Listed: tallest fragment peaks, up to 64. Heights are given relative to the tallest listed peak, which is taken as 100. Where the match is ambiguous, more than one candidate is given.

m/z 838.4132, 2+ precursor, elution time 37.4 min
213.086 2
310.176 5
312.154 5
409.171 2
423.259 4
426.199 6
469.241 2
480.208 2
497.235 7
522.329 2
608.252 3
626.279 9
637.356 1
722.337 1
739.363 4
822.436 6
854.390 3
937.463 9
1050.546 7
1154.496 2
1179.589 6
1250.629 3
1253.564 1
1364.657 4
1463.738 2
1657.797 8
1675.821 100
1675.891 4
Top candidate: PDVNAEIDGQDVIYK
Conf.: 0.99
Modified residues: none; Formula: C73H114N18O27; Theoretical neutral mass: 1674.8101 Da; Precursor error: +1.1 ppm; Protein match: Dihydrolipoyllysine-residue succinyltransferase component of 2-oxoglutarate dehydrogenase complex (sucB, A0A0H3C529); Protein's organism: Caulobacter vibrioides; Peptide ends: one end was not made by the enzyme
Peak assignments: 213.086 is b2, 310.176 is y2, 312.154 is b3, 409.171 is b4-NH3, 423.259 is y3, 426.199 is b4, 469.241 is a5, 480.208 is b5-NH3, 497.235 is b5, 522.329 is y4, 626.279 is b6, 637.356 is y5, 722.337 is b7-NH3, 739.363 is b7, 822.436 is y7, 854.390 is b8, 937.463 is y8, 1050.546 is y9, 1154.496 is b11, 1179.589 is y10, 1250.629 is y11, 1253.564 is b12, 1364.657 is y12, 1463.738 is y13, 1675.821 is precursor

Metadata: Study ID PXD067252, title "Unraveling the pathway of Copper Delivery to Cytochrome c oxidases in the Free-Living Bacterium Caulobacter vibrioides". Species: Caulobacter vibrioides NA1000. enzyme=trypsin. Acquired on timsTOF Pro.